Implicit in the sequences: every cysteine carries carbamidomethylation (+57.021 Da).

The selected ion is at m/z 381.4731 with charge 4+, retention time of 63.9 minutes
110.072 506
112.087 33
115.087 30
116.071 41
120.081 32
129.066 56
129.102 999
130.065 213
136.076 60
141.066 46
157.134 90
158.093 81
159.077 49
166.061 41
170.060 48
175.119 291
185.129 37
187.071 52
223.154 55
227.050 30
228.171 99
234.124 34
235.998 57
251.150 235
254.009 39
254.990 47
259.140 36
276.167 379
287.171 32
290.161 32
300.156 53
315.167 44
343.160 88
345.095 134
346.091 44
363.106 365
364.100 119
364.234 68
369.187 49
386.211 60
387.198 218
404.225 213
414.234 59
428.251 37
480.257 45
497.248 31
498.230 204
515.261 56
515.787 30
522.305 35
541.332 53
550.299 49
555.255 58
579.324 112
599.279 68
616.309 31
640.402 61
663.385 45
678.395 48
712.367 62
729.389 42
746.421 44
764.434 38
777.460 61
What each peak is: 110.072 is imm. H, 112.087 is imm. R-NH3, 158.093 is y1-NH3+, 175.119 is y1+, 228.171 is b2+, 259.140 is y2-NH3+, 276.167 is y2+, 300.156 is internal-GEL, 315.167 is internal-KGE, 364.234 is internal-LLH, 386.211 is y3-H2O+, 387.198 is y3-NH3+, 404.225 is y3+, 414.234 is b4+, 428.251 is internal-KGEL, 480.257 is internal-HLTQ, 515.261 is y4-NH3+, 616.309 is y5-NH3+, 640.402 is b6+, 729.389 is y6-NH3+, 746.421 is y6+, 777.460 is b7+
Proposed sequence: VKGELLHLTQQTR, 0.99
Monoisotopic mass: 1521.8627 Da
Mass error: +0.4 ppm
Share of listed intensity explained: 39%
Bond coverage: 7 of 12
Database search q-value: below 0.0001
Protein match: Uncharacterized protein (LtaPh_1912651, A0A640KEC3)
Position in protein: 103-115
Species: Leishmania tarentolae
Neutral mass: 1521.863 Da

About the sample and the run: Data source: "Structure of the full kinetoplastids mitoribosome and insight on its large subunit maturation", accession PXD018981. The study's record names Leishmania tarentolae and Trypanosoma cruzi cruzi. Digested with trypsin. Mass spectrometer: Q Exactive. Fragmentation method: HCD.